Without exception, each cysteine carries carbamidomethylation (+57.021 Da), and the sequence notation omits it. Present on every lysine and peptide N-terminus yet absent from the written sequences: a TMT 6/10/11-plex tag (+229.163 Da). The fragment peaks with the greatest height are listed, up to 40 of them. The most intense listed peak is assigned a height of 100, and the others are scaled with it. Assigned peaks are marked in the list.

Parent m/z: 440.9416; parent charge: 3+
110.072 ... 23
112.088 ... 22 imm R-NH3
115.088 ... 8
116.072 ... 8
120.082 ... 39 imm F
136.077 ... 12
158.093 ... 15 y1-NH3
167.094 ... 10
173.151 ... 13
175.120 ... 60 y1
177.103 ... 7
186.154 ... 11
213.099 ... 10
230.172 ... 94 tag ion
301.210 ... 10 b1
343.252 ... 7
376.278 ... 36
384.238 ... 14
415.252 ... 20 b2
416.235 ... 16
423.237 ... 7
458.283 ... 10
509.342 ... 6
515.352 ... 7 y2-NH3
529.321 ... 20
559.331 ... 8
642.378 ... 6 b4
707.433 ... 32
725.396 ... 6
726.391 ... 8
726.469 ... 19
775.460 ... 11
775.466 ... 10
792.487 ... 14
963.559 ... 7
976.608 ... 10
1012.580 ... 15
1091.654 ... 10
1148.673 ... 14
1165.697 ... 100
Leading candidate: ANINFKR
Reliability: probable
Close rivals: none found
Molecular formula: C54[13C]8H103N15[15N]2O14
Precursor error: -3.8 ppm
Backbone bonds with an ion: 4 of 6
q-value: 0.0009
Species: Cupriavidus necator
Observed mass: 1319.803 Da
Order not fixed by the main ion series: I3-N4, F5-K6

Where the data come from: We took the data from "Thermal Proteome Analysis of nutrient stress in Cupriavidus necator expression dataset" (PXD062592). The sample was taken from Cupriavidus necator H16. Recorded for this sample: strain: H16; material: cells. Protease used: trypsin. For these measurements the instrument was Q Exactive. Where isotope peaks gave a fragment's charge, it was converted to its singly charged m/z.